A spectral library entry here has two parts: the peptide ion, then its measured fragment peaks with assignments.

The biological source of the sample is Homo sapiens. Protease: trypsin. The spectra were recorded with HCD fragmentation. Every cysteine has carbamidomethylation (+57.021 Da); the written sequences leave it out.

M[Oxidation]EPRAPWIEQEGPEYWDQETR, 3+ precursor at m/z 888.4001
101.0710	172	Q immonium
102.0546	196	E immonium
106.3995	150	?
120.0804	191	?
129.1024	199	?
130.0863	176	?
133.0851	170	?
136.0751	290	Y immonium
143.0809	122	?
147.1119	183	?
155.6021	143	?
159.0758	133	?
167.0796	148	?
185.0916	142	?
204.0876	144	?
227.1023	199	internal EP
228.1347	135	?
240.0968	250	?
258.1108	171	?
276.1677	136	y2
284.1238	157	internal EGP
303.0293	143	?
384.6250	147	?
405.2082	204	y3
428.7153	149	?
485.2502	157	?
499.2513	232	b8++
533.2646	548	y4
554.7630	168	b9-H2O++
563.7687	305	b9++
603.2704	174	y9-H2O++
612.2655	705	y9++
640.7738	263	y10++
648.2906	749	y5
685.8001	164	?
692.8230	172	?
772.8652	185	?
781.8356	263	?
834.3715	969	y6
836.3883	203	?
878.9193	205	?
884.4047	834	b7
932.4223	171	?
997.4669	999	b8
1109.4857	189	b9-NH3
1126.5153	595	b9
1223.5247	622	y9
1273.5481	173	?
1280.5358	852	y10
1409.5791	218	y11
Chance of being right: 0.99